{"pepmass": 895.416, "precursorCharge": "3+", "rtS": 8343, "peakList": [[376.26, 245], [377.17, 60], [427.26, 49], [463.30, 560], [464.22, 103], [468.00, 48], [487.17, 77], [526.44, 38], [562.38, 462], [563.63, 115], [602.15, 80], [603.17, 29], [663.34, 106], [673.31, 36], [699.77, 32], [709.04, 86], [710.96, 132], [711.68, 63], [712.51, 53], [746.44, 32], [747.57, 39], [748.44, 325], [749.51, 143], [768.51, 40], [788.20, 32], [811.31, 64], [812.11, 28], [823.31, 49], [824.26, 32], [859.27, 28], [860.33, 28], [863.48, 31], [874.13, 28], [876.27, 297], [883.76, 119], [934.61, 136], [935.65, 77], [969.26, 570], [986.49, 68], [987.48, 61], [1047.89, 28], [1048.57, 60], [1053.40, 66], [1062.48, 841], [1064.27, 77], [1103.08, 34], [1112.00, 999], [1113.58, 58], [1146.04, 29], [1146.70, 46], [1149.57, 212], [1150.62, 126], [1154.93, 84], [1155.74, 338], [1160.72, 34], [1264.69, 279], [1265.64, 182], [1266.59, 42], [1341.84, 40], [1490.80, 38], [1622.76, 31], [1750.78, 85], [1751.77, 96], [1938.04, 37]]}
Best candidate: (tmt)-SC(cam)SVC(cam)YYDPEMEWWVSK(tmt) (confidence 99%)
Modified residues: a TMT 6/10/11-plex tag on the N-terminus, carbamidomethylation on C2, carbamidomethylation on C5 and a TMT 6/10/11-plex tag on K17
Molecular formula: C115[13C]8H176N24[15N]2O35S3
Calculated monoisotopic mass: 2683.2163 Da
Intensity explained: 54%
Protein: Arp2/3 complex 41 kDa subunit (PAPYR_2099, A0ABQ8USK1)
Protein positions: 136-152
Neutral mass: 2683.226 Da
Residues whose order the peaks leave open: S1-V4, P9-M11
Assigned peaks:
y1	376.26
y1 13C	377.17
y2	463.30
y2 13C	464.22
y5 2+	468.00
y3	562.38
b4	663.34
y9 2+	710.96
y4	748.44
y4 13C	749.51
y10 2+	768.51
b11 2+	811.31
b5	823.31
b5 13C	824.26
b12 2+	876.27
y5	934.61
y5 13C	935.65
b13 2+	969.26
b6	986.49
b16-H2O 2+	1146.04
b7	1149.57
b7 13C	1150.62
b16 2+	1154.93
b8	1264.69
b8 13C	1265.64
b12	1750.78
b12 13C	1751.77

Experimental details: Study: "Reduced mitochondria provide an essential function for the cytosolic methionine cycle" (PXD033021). Sample organism: Paratrimastix pyriformis. Experimental condition: material: cells; tmt channels: differential centrifugation subcellular fractions (LOPIT). Protease for the digest: trypsin. Spectra from Orbitrap Fusion, fragmentation method CID. The fragment scans are low resolution (about ±0.5 m/z).